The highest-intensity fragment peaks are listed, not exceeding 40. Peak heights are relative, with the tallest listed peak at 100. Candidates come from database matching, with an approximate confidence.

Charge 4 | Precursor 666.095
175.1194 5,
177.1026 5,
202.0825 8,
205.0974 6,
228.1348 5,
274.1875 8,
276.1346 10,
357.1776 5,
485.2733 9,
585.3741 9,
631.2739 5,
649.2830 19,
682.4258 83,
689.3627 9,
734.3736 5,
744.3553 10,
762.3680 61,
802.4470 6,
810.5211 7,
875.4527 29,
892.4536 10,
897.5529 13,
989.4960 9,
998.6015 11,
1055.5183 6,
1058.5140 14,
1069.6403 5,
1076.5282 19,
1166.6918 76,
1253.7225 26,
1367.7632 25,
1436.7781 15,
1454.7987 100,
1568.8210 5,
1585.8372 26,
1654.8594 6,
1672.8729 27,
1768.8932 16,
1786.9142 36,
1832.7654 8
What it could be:
  KFEEDIINSMSNSPATSKPPVTLR: very strong, 99%
From protein: Poly(rC)-binding protein 3 (Pcbp3, P57722); Residues: 110-133; Precursor neutral mass: 2660.351 Da; Termini: one end was not made by the enzyme; Order not shown by the fragments: K1-D5, P20-L23
Fragment annotation:
1454.7987,y14
682.4258,y6
1166.6918,y11
762.3680,b6
1786.9142,y17
875.4527,b7
1672.8729,y16
1585.8372,y15
1253.7225,y12
1367.7632,y13
649.2830,b5
1076.5282,b9
1768.8932,y17-H2O
1436.7781,y14-H2O
1058.5140,b9-H2O
897.5529,y8
998.6015,y9
744.3553,b6-H2O
989.4960,b8
485.2733,internal-PATSK
585.3741,y5
202.0825,internal-NS
810.5211,y7
1654.8594,y16-H2O
734.3736,a6
175.1194,y1
631.2739,b5-H2O
228.1348,internal-IN
1069.6403,y10
1568.8210,y15-NH3
357.1776,internal-SPAT

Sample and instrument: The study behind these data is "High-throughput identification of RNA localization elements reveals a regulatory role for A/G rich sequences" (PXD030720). Sample from Mus musculus. The study identifies RNA sequence elements in mouse 3′ UTRs that direct transcripts to neurites, using a massively parallel reporter assay in neuronal cell lines. Proteins binding the identified localization elements were found by pull-down with desthiobiotinylated RNA probes from lysates of differentiated CAD or N2a cells, followed by LC-MS/MS. Sample conditions: material: RNA pull-down eluate from differentiated neuronal cell lysate; extract: desthiobiotinylated RNA affinity purification. Cleaved with trypsin. The peptides were measured on Q Exactive HF. The peak lists were processed by MaxQuant, which moves fragments of known charge to their 1+ m/z.